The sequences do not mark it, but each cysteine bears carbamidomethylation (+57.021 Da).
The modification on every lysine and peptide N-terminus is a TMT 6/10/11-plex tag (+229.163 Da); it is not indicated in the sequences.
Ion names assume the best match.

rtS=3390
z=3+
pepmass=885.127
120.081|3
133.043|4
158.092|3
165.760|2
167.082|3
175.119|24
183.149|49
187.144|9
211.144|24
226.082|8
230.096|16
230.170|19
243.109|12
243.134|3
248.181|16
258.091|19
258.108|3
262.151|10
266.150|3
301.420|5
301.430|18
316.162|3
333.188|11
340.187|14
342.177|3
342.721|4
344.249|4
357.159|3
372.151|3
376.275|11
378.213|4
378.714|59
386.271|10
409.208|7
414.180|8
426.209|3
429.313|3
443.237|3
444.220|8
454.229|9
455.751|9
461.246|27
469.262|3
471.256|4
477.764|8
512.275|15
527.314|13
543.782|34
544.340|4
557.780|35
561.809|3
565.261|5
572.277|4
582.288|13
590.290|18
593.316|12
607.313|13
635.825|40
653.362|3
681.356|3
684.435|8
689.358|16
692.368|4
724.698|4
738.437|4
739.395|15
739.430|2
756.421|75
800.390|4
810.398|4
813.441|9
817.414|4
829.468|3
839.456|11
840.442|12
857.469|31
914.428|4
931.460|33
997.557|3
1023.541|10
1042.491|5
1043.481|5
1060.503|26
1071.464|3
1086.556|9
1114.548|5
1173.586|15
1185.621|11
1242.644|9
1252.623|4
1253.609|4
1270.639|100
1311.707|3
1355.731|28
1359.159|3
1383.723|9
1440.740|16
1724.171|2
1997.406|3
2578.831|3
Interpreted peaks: {"133.04": "C(cam) immonium", "158.09": "y1-NH3+", "175.12": "y1+", "183.15": "int LP-CO", "211.14": "int LP", "230.10": "int PC-CO", "230.17": "intact tag", "243.11": "int NQ", "243.13": "int LE", "258.09": "int PC", "258.11": "int EQ", "262.15": "y2+", "316.16": "y3-NH3+", "333.19": "y3+", "340.19": "int PLE", "342.18": "int NQV", "357.16": "int PCV", "372.15": "int ENQ", "378.71": "b5++", "386.27": "b1+", "409.21": "y7++", "414.18": "int PCVG", "429.31": "a2+", "443.24": "y4-H2O+", "444.22": "y4-NH3+", "454.23": "int PLEN", "461.25": "y4+", "477.76": "b7++", "527.31": "b3-NH3+", "544.34": "b3+", "557.78": "b8++", "572.28": "y5-H2O+", "582.29": "int PLENQ", "590.29": "y5+", "607.31": "b9++", "635.83": "b10++", "681.36": "int PLENQV", "689.36": "y6+", "692.37": "b11++", "739.40": "b5-NH3+", "756.42": "b5+", "800.39": "y7-NH3+", "817.41": "y7+", "829.47": "a6+", "839.46": "b6-H2O+", "840.44": "b6-NH3+", "857.47": "b6+", "914.43": "y8-NH3+", "931.46": "y8+", "1023.54": "b17-H2O++", "1042.49": "y9-H2O+", "1043.48": "y9-NH3+", "1060.50": "y9+", "1086.56": "a8+", "1114.55": "b8+", "1173.59": "y10+", "1242.64": "a10+", "1252.62": "b10-H2O+", "1253.61": "b10-NH3+", "1270.64": "b10+", "1355.73": "a11+", "1383.72": "b11+", "1440.74": "y13+"}
Candidate: RASPDTPCVGLPLENQVEQASR 99%
PTMs: only the fixed ones
Formula: C108[13C]4H186N33[15N]O38S
Theoretical neutral mass: 2652.3493 Da
Backbone bonds with an ion: 19 of 21
Protein: Rho guanine nucleotide exchange factor 4 (Arhgef4, E9PYK8)
Location: 381-402
Protein's organism: Mus musculus
Observed mass: 2652.359 Da
Order taken from the database: A2-S3, P4-D5

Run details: The origin of the sample is Mus musculus. Sample conditions: run type: fraction series; material: hippocampus; time: 12 months of age; extract: RIPA-insoluble fraction (8 M urea, 2% SDS); tmt mix: wild type and N40K transgenic; fraction: 33. Digest: trypsin. How were the spectra acquired? On Q Exactive HF, using HCD.